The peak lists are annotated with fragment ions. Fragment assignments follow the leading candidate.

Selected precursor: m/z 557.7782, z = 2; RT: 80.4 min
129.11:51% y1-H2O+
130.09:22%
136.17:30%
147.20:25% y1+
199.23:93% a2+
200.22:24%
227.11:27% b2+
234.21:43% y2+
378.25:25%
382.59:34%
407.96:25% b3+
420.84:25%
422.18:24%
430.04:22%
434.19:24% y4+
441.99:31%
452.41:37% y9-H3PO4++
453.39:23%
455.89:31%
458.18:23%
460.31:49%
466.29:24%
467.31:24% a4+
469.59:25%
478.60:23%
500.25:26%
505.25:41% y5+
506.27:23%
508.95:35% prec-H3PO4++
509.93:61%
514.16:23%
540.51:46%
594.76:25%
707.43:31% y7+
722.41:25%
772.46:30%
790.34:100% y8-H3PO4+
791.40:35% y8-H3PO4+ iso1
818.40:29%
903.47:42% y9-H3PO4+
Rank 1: IIT(+79.97)SDATVSK
Conf.: 55%
Could also be: ILT(+79.97)SDATVSK (prob. 35%)
Leucine and isoleucine cannot be told apart here.

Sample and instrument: The sample comes from Saccharomyces cerevisiae. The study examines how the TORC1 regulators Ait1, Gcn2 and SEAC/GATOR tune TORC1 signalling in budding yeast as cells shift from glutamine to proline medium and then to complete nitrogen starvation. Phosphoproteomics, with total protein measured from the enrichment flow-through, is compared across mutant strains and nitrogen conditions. Digestion: trypsin. These spectra were measured on Orbitrap Fusion Lumos. MS2 resolution: low (0.5 m/z tolerance).